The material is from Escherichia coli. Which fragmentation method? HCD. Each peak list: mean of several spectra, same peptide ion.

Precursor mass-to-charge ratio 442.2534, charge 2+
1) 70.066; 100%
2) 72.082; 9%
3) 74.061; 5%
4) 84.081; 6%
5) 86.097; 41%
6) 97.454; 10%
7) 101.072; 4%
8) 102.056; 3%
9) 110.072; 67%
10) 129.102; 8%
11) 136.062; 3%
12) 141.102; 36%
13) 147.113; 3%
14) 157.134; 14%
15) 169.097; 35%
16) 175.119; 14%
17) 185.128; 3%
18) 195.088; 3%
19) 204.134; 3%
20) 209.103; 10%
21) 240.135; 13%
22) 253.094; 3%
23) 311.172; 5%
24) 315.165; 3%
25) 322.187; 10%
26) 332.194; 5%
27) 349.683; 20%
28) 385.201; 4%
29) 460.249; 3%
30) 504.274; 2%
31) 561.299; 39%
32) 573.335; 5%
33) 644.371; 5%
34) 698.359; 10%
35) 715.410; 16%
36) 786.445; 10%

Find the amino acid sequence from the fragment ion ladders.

With m/z 442.2534 and charge 2+, the precursor has a neutral mass of 882.492 Da.

Starting from water plus a proton (19.018), the y series reads from the C-terminus:
y1 147.113: +128.095 = K
y2 204.134: +57.021 = G
y3 332.194: +128.060 = Q
y4 460.249: +128.055 = Q
y5 573.335: +113.086 = L/I
y6 644.371: +71.036 = A
y7 715.410: +71.039 = A
y8 786.445: +71.035 = A
The whole peptide (MH+) lies 97.05 above the last y ion, matching P

b series, N-terminal end first, starting from the mass of a proton (1.007):
b2 169.097: +168.090 = possibly A + P (order not shown)
b3 240.135: +71.038 = A
b4 311.172: +71.037 = A

The spectrum is assigned to PAAAIQQGK, calculated mass 882.492 Da. Note that the steps do not separate L from I.

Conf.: near certain
Ions assigned:
imm. P: 70.066
imm. L/I: 86.097
a2: 141.102
b2: 169.097
y7: 715.410
int. AI-CO: 157.134
b3: 240.135
y8: 786.445
y1-H2O: 129.102
imm. K-NH3: 84.081
y3: 332.194
b4: 311.172
y6: 644.371
y5: 573.335
imm. Q: 101.072
y4: 460.249
y2: 204.134
y1: 147.113
int. AI: 185.128
y3-NH3: 315.165